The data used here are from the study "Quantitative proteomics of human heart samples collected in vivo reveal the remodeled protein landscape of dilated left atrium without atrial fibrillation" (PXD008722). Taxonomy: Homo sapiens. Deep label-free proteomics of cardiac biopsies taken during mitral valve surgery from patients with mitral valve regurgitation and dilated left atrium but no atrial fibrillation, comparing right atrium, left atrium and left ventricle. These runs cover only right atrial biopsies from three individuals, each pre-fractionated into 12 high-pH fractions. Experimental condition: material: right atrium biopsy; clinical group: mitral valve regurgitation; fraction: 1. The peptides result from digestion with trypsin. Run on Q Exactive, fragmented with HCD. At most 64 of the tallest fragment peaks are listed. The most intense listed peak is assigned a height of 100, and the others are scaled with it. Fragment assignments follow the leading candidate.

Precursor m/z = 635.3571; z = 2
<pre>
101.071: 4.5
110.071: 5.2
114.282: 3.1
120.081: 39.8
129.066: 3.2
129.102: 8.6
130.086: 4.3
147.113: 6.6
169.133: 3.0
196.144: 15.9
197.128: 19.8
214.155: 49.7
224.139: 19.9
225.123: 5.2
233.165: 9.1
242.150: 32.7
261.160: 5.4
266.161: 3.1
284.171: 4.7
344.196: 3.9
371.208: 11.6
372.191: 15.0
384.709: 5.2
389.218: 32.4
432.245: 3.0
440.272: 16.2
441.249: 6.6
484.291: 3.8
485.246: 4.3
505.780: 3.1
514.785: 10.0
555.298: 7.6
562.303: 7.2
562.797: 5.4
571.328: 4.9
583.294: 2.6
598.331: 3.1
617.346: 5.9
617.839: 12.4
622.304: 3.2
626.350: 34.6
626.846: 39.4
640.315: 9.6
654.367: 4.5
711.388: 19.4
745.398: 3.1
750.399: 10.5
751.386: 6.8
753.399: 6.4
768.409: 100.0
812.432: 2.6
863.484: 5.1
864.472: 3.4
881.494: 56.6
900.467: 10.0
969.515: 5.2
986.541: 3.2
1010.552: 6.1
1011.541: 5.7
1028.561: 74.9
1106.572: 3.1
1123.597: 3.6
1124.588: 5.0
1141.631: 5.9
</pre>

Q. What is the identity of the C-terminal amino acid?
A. That is lysine (K).

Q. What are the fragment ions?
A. 147.11 [y1 +K], 284.17 [y2 +H], 440.27 [y3 +R], 555.30 [y4 +D], 654.37 [y5 +V], 711.39 [y6 +G], 768.41 [y7 +G], 384.71 [y7^2+], 881.49 [y8 +L], 441.25 [y8^2+], 1028.56 [y9 +F], 514.79 [y9^2+], 571.33 [y10^2+ +L], 242.15 [b2 +QL], 389.22 [b3 +F], 986.54 [b9], 1123.60 [b10 +H], 562.30 [b10^2+], 129.10 [y1-H2O], 130.09 [y1-NH3], 266.16 [y2-H2O], 750.40 [y7-H2O], 751.39 [y7-NH3], 863.48 [y8-H2O], 864.47 [y8-NH3], 432.25 [y8-H2O^2+], 1010.55 [y9-H2O], 1011.54 [y9-NH3], 505.78 [y9-H2O^2+], 224.14 [b2-H2O], 225.12 [b2-NH3], 371.21 [b3-H2O], 372.19 [b3-NH3], 484.29 [b4-H2O], 598.33 [b6-H2O], 812.43 [b8-H2O], 969.52 [b9-NH3], 1106.57 [b10-NH3], 101.07 [a1], 214.16 [a2], 626.35 [parent-H2O^2+], 626.85 [parent-NH3^2+], 233.17 [int(LF-CO)], 261.16 [int(LF)], 110.07 [immonium H], 120.08 [immonium F]

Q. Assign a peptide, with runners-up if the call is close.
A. QLFLGGVDRHK
Confidence: almost certain

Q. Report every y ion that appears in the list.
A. y1, y2, y3, y4, y5, y6, y7, y8, y9 and y10.

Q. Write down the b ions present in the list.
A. b2, b3, b9 and b10.

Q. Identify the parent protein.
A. ADP/ATP translocase 1 (SLC25A4, P12235), residues 97 to 107.